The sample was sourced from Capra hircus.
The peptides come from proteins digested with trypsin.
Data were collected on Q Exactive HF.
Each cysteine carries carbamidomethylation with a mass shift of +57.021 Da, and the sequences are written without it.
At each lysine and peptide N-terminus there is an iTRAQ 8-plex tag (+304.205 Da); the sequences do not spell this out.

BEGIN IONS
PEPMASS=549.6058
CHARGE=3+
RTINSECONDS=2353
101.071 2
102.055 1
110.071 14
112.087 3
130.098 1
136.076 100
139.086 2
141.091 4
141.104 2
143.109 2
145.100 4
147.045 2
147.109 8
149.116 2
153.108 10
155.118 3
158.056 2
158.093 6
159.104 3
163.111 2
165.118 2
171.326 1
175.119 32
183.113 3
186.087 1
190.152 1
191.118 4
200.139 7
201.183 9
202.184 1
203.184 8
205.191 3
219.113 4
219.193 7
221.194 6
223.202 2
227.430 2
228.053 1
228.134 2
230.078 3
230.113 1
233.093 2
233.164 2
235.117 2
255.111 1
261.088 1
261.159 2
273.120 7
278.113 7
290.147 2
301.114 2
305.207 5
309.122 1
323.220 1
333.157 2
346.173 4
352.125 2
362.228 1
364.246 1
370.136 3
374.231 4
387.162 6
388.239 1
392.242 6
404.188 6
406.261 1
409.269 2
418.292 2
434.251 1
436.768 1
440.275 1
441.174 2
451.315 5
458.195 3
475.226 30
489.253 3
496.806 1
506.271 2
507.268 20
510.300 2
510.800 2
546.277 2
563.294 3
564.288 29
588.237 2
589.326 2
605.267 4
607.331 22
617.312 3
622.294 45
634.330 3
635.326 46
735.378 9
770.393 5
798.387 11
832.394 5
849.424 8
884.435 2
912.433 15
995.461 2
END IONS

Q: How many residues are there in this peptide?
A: 12 residues in total.

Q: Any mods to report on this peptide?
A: None to report.

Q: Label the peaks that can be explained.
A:
175.119,y1 +R
290.147,y2 +D
404.188,y3 +N
475.226,y4 +A
622.294,y5 +F
735.378,y6 +I
849.424,y7 +N
392.242,b1 +S
507.268,b2 +D
564.288,b3 +G
635.326,b4 +A
798.387,b5 +Y
912.433,b6 +N
158.093,y1-NH3
273.120,y2-NH3
387.162,y3-NH3
458.195,y4-NH3
605.267,y5-NH3
832.394,y7-NH3
995.461,y8-NH3
489.253,b2-H2O
546.277,b3-H2O
617.312,b4-H2O
364.246,a1
607.331,a4
770.393,a5
884.435,a6
186.087,int AN
191.118,int FA-CO
200.139,int NI-CO
219.113,int FA
228.134,int NI
230.078,int ND
233.164,int IF-CO
261.159,int IF
278.113,int YN
301.114,int AND
333.157,int FAN
112.087,imm. R-NH3
136.076,imm. Y

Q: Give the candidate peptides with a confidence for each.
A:
1) SDGAYNIFANDR	very high, 99%

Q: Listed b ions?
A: b1, b2, b3, b4, b5 and b6.